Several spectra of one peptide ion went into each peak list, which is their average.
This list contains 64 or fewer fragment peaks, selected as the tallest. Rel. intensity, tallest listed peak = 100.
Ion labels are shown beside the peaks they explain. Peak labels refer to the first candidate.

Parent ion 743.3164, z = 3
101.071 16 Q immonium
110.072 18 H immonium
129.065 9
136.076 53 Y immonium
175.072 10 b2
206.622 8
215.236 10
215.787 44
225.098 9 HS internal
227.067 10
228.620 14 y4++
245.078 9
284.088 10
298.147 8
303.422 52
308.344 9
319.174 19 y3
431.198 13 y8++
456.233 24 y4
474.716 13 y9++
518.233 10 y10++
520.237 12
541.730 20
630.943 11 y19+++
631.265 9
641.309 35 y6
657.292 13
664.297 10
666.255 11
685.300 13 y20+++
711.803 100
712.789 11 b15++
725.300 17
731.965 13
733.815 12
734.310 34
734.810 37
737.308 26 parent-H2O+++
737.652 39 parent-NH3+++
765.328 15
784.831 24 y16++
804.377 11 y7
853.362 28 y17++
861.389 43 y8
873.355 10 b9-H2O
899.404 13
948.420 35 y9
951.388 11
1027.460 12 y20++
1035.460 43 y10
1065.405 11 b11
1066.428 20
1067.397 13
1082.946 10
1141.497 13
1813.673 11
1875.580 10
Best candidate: SSYGQHSSGSSQSSGYGQHGSR
Probability: 0.99
Modified residues: none
Elemental formula: C88H130N32O37
Theoretical neutral mass: 2226.9275 Da
Backbone bonds with an ion: 12 of 21
Residues whose order the peaks leave open: G4-Q5, S7-S11, G17-Q18, G20-R22

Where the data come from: This one is from Escherichia coli. These are HCD spectra.